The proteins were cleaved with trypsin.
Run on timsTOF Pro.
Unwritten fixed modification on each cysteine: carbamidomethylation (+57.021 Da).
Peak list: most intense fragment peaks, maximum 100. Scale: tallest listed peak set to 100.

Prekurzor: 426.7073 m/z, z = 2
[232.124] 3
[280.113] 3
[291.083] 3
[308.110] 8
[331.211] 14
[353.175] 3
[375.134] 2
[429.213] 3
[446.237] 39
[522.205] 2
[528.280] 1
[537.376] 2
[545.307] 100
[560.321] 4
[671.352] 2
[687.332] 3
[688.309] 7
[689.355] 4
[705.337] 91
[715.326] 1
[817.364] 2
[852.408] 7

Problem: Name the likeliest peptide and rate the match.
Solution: FCVDVGR (prob. 0.99)

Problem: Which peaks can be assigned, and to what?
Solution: a2 (280.113); b2 (308.110); y3 (331.211); y6++ (353.175); CVD internal (375.134); y4-NH3 (429.213); y4 (446.237); b4 (522.205); y5-NH3 (528.280); y5 (545.307); y6-H2O (687.332); y6-NH3 (688.309); y6 (705.337); precursor (852.408)

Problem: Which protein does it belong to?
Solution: Nucleoside diphosphate kinase (AM587_10009963, W2IY18), residues 107 to 113.

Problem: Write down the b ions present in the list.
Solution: b2 and b4.